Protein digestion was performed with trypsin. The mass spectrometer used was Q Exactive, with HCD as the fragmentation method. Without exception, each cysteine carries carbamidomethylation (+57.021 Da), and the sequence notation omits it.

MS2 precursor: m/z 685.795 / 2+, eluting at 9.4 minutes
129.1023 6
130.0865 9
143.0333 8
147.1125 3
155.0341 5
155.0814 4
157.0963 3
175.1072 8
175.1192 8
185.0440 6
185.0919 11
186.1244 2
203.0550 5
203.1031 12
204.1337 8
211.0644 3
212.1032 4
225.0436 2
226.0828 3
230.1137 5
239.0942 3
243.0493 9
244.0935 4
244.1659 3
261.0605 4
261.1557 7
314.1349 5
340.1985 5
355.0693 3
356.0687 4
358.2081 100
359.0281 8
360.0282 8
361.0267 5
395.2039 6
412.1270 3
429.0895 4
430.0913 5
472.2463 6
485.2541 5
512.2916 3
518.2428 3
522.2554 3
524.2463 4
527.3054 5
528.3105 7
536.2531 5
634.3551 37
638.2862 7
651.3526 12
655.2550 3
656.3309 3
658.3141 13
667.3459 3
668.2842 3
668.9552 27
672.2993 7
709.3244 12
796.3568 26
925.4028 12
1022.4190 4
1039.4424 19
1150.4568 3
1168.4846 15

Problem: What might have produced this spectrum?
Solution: TTENESANEGYR
Assignment confidence: 99%

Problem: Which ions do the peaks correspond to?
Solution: 175.1072 = a2; 175.1192 = y1; 185.0919 = b2-H2O; 203.1031 = b2; 314.1349 = b3-H2O; 395.2039 = y3; 524.2463 = y4; 638.2862 = y5; 709.3244 = y6; 796.3568 = y7; 925.4028 = y8; 1022.4190 = y9-NH3; 1039.4424 = y9; 1168.4846 = y10